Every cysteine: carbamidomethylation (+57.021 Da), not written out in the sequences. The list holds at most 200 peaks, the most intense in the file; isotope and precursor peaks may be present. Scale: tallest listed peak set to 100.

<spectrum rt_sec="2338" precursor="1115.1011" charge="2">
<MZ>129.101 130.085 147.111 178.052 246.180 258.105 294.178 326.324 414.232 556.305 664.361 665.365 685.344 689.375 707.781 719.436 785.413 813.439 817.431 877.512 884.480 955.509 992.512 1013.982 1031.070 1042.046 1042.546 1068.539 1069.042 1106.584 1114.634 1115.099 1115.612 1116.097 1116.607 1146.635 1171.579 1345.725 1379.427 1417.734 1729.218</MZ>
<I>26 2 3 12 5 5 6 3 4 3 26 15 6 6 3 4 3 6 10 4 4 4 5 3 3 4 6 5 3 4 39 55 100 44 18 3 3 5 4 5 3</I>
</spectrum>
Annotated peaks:
y1-H2O: 129.101
y1-NH3: 130.085
y1: 147.111
y2: 246.180
DAA internal: 258.105
b4: 414.232
b6: 556.305
y14-H2O²⁺: 664.361
b7: 685.344
y7: 689.375
b8: 813.439
y9: 817.431
b9: 884.480
b10: 955.509
b21²⁺: 992.512
b22²⁺: 1042.046
b22²⁺ M+1: 1042.546
precursor-NH3²⁺: 1106.584
precursor²⁺: 1115.099
b12: 1171.579
y14: 1345.725
Assignment: VAKDAAEKAAESLKGAGASVEVK [99%]
Error: -6.1 ppm
Measured neutral mass: 2228.188 Da

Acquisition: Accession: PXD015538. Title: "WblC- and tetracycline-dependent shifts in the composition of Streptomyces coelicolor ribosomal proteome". Source organism: Streptomyces coelicolor A3(2). YEME cultures treated with 0.25 µg/ml tetracycline for 2 h; 70S ribosomes purified by sucrose gradient, urea denatured, reduced, alkylated, trypsin digested, C18 cleaned; nanoLC C18 100 min gradient, Q Exactive HCD, label-free quantification in MaxQuant. Sample conditions: strain: A3(2); material: 70S ribosome fraction; genotype: wblC deletion mutant; treatment: tetracycline; dose: 0.25 µg/ml; time: 2 h. Proteins were proteolysed with trypsin. Spectra were acquired by HCD fragmentation; the instrument was Q Exactive.